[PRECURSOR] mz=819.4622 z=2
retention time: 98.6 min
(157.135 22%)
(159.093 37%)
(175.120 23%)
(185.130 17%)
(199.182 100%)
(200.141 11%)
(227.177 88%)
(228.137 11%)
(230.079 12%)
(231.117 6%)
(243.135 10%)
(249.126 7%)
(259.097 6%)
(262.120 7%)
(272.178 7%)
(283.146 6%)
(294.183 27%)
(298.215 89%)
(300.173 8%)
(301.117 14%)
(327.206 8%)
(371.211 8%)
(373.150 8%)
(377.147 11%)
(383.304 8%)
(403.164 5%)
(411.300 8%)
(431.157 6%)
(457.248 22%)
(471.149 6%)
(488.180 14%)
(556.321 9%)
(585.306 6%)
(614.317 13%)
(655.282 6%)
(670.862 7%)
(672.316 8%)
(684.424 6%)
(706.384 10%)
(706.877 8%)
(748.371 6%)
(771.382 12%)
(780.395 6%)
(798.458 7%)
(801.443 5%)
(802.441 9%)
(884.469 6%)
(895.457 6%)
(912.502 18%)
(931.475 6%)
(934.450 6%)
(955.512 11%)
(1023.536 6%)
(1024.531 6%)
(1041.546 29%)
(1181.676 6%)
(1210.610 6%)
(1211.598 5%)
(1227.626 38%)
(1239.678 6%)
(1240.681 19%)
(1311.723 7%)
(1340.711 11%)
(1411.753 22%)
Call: LIALWENNKVYFK - very high
Modifications: none
Calculated monoisotopic mass: 1636.8977 Da
Matched intensity: 67%
Backbone bonds with an ion: 9 of 12
Observed mass: 1636.910 Da
Residues whose order the peaks leave open: N8-K9, F12-K13
Marked peaks: y2 (294.18); y3 (457.25); y4 (556.32); y6 (798.46); y7 (912.50); y8 (1041.55); y9 (1227.63); y9^2 (614.32); y10 (1340.71); y10^2 (670.86); y11 (1411.75); y11^2 (706.38); b2 (227.18); b3 (298.22); b4 (411.30); b10 (1181.68); y8-H2O (1023.54); y9-NH3 (1210.61); a2 (199.18); a4 (383.30); internal IA-CO (157.14); internal IA (185.13); internal LW-CO (272.18); internal LW (300.17); internal ALW (371.21); immonium W (159.09); y8-H2O M+1 (1024.53)

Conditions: The analysed material came from Bombyx mori. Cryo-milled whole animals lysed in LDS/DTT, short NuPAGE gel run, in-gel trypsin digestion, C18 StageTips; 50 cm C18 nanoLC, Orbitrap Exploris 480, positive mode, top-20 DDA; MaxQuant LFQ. Conditions of this sample: material: whole animal; time: egg, freshly laid (white); stage: egg. Enzyme used for proteolysis: trypsin. The measurements used Orbitrap Exploris 480 as the mass spectrometer and HCD for fragmentation.